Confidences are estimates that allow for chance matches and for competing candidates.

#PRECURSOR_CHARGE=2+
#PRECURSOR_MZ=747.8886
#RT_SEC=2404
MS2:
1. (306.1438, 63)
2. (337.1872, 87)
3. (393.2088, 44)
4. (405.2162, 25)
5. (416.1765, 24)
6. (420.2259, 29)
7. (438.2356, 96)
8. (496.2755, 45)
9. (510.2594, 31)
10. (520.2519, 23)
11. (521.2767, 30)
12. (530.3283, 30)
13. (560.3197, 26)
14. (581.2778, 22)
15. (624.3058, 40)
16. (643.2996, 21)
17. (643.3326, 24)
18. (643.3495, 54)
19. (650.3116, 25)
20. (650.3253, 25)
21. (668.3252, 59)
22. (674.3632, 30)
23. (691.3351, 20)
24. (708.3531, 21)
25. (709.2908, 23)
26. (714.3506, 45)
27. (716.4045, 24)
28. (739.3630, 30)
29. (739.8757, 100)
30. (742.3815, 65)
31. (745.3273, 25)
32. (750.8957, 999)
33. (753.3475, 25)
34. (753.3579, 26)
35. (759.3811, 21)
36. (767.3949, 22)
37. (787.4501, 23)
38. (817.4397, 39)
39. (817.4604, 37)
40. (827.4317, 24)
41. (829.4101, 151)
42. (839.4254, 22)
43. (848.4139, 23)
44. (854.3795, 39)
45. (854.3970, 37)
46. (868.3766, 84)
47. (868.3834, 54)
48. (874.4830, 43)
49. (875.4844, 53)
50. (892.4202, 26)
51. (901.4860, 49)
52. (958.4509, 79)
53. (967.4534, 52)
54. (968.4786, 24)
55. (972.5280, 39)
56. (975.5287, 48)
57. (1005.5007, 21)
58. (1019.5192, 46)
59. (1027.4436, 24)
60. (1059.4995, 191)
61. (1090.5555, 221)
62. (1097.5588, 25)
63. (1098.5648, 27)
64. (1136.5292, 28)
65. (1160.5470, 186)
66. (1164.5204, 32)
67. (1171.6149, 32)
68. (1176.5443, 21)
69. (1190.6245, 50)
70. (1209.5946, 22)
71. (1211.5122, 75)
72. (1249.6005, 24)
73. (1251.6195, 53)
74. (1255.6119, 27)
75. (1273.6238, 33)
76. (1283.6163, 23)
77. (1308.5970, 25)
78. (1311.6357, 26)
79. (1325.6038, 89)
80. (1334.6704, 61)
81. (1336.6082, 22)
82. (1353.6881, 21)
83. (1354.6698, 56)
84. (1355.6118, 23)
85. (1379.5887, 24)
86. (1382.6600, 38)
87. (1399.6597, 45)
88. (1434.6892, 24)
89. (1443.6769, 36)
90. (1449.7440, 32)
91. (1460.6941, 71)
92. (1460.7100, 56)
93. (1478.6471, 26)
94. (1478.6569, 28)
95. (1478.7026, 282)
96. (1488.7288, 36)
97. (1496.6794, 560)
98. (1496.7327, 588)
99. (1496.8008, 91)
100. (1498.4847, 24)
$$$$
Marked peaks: 530.3283 y6; 716.4045 y7; 817.4604 y8; 874.4830 y9; 975.5287 y10; 1090.5555 y11; 306.1438 b3; 405.2162 b4; 1164.5204 b12; 1171.6149 y12-H2O; 1334.6704 y13-H2O; 668.3252 y13-NH3(2+); 739.3630 parent-NH3(2+)
Rank 1: AAYVDTGTWAAGAIK
Match probability: 0.90
PTMs: none
Chemical formula: C68H103N17O21
Theoretical neutral mass: 1493.7514 Da
Error: +7.5 ppm
Backbone bonds with an ion: 8 of 14
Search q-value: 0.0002
Observed mass: 1493.763 Da

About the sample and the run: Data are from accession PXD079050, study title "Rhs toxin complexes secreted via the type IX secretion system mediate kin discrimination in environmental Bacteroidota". The sample originates from Chryseobacterium nematophagum. Recorded for this sample: material: culture supernatant (secreted proteins); time: overnight culture; extract: TCA precipitation. Protein cleavage by trypsin. The data come from timsTOF HT.